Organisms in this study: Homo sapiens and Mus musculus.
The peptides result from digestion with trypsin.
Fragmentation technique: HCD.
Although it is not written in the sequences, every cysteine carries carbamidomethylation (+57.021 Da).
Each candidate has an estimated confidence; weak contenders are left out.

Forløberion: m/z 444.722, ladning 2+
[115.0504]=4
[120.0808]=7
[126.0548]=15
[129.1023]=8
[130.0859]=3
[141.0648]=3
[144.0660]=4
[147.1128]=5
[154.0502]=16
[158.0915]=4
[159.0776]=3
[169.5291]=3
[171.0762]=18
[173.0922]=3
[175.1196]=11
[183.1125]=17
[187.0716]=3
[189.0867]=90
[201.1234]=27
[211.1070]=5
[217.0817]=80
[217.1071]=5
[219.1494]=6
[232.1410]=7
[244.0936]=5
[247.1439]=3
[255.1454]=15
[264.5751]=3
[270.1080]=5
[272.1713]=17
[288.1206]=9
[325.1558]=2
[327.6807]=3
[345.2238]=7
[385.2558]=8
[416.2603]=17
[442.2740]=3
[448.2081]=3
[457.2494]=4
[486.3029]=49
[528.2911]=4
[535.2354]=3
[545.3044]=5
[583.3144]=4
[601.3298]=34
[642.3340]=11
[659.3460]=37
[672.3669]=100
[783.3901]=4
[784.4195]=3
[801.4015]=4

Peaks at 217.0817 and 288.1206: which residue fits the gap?
gap=71.0389; residue=alanine (A); residue mass=71.0371

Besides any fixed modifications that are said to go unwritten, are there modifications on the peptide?
No, nothing to report.

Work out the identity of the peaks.
158.0915 -> y1-NH3; 159.0776 -> int AD-CO; 175.1196 -> y1; 187.0716 -> int AD; 189.0867 -> a2; 217.0817 -> b2; 255.1454 -> y2-NH3; 270.1080 -> b3-H2O; 272.1713 -> y2; 288.1206 -> b3; 327.6807 -> y6-H2O++; 385.2558 -> y3; 486.3029 -> y4; 583.3144 -> y5-H2O; 601.3298 -> y5; 672.3669 -> y6; 801.4015 -> y7

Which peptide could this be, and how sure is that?
SEADTLPR
ID confidence: 99%

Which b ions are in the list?
b2 and b3.

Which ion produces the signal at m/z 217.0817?
That peak, m/z 217.0817, is b2: the first 2 residues (SE), charge 1+.

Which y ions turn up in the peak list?
y1, y2, y3, y4, y5, y6 and y7.

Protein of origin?
Hepatic and glial cell adhesion molecule (Hepacam, Q640R3, Mus musculus), residues 293 to 300.